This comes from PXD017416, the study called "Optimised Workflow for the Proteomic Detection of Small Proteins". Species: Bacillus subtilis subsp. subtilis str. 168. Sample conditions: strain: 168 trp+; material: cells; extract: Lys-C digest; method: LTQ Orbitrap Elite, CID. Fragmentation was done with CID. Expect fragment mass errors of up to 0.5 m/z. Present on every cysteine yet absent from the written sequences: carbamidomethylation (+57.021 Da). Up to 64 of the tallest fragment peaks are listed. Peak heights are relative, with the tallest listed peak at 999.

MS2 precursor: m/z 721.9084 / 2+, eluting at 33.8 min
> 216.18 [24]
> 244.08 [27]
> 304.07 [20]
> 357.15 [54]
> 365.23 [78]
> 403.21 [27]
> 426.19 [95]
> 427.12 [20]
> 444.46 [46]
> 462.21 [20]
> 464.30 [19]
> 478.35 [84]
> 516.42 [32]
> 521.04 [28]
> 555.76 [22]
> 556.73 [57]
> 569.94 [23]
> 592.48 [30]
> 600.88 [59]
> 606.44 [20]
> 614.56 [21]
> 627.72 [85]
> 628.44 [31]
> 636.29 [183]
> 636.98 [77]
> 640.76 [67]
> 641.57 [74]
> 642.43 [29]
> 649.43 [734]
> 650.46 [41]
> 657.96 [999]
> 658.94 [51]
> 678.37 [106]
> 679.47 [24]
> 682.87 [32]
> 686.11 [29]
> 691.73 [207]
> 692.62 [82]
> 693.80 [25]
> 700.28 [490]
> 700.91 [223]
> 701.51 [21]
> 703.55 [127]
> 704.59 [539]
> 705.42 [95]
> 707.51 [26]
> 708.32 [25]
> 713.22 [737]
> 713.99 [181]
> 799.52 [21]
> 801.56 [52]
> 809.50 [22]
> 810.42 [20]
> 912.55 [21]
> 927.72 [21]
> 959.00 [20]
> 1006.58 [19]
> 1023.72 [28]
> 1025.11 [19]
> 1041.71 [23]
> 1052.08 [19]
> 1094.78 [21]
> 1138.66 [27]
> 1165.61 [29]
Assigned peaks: 216.18 = a2, 357.15 = b3, 403.21 = y4, 516.42 = y5, 713.22 = precursor-H2O++, 801.56 = y7, 912.55 = y8-H2O, 1165.61 = b10-NH3
Candidate peptides: {"(carb)-TVIREREIAANK": "strong"}
Chemical formula: C60H107N21O20
Theoretical neutral mass: 1441.8001 Da
Protein match: Large ribosomal subunit protein uL29 (rpmC, P12873)
Protein positions: 55-66
Species: Bacillus subtilis
Neutral mass: 1441.802 Da
Order not shown by the fragments: T1-I3, R4-E5, R6-E7, A9-K12